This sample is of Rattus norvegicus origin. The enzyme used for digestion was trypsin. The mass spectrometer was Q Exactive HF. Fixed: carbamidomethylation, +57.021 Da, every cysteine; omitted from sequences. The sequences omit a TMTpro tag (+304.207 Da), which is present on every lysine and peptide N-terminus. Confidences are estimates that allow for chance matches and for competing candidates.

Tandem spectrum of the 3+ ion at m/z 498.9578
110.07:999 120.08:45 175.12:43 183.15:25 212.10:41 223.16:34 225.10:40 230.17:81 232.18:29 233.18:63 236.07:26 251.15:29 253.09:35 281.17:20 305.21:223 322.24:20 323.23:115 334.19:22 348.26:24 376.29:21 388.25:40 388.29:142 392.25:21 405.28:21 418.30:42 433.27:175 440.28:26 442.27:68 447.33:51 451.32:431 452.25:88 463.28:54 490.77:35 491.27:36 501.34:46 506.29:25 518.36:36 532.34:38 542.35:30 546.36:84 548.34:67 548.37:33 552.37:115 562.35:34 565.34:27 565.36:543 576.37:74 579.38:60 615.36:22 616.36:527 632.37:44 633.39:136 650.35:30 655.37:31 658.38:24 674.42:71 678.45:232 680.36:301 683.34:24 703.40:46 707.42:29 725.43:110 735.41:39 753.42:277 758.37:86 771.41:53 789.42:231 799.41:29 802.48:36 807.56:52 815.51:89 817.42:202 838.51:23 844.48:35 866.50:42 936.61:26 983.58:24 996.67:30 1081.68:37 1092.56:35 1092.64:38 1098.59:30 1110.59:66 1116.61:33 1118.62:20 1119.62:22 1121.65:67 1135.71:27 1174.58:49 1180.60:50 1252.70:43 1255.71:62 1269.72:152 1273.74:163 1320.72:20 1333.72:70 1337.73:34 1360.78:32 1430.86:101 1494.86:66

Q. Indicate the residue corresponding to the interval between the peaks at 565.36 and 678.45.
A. The interval measures 113.09 and matches leucine or isoleucine (L/I), residue mass 113.08.

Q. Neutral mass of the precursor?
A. 1493.852 Da. Working: subtract the proton mass 1.00728 from the m/z, then multiply by 3.

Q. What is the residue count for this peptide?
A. Residue count: 7.

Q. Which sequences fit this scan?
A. M(ox)LDHLNK
Assignment confidence: 0.99
Also possible: n/a

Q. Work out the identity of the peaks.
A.
110.07 immonium H
305.21 tag ion
451.32 y1
452.25 b1
501.34 b2-CH4SO
548.34 y2-NH3
565.34 b2
565.36 y2
616.36 b3-CH4SO
678.45 y3
680.36 b3
753.42 b4-CH4SO
789.42 a4
799.41 b4-H2O
815.51 y4
817.42 b4
866.50 b5-CH4SO
1494.86 p

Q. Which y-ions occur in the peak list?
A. y1, y2, y3 and y4.

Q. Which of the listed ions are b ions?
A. b1, b2, b3 and b4.

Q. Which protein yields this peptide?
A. Liprin-alpha-3 (Ppfia3, Q91Z79), residues 981 to 987; the same sequence is also encoded elsewhere (other genes: 1).

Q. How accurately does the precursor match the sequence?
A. Against the calculated m/z of 498.9580, the error is -0.4 ppm.